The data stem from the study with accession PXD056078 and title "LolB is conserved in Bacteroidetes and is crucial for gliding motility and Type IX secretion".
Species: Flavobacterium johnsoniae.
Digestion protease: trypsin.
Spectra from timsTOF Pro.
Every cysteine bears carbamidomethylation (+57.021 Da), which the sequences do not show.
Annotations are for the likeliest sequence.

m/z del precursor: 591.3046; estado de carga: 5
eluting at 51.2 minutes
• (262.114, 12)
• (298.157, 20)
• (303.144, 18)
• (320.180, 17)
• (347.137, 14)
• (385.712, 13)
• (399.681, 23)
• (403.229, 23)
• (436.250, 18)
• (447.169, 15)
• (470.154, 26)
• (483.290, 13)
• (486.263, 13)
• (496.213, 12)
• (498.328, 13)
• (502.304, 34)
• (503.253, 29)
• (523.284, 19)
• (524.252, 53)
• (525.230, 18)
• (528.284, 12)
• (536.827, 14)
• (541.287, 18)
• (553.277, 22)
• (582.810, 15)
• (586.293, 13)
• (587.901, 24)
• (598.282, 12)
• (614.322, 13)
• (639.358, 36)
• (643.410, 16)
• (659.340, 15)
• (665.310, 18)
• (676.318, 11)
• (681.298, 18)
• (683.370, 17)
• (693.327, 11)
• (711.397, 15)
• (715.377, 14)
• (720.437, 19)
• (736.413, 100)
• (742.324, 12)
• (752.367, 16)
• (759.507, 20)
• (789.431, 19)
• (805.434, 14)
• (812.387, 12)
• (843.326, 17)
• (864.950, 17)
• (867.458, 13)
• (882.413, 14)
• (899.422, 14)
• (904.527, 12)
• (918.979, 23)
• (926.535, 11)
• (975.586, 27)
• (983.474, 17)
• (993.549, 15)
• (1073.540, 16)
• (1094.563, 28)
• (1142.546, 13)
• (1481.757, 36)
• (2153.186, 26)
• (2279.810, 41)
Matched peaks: y3 403.229, y4 502.304, y5 639.358, y5^2 320.180, y6 736.413, y7 867.458, y12^2 683.370, b4-17 470.154, b8-17 899.422, prec-17^5 587.901
Leading candidate: QNDEKTSLEIWKDALTNVMPHVEVR
Match probability: 0.90
Modifications: none | Monoisotopic mass: 2951.4811 Da | Share of listed intensity explained: 24% | Bonds covered: 6 of 24 | From protein: Small ribosomal subunit protein uS7 (rpsG, A5FMY4) | Taxon: Flavobacterium johnsoniae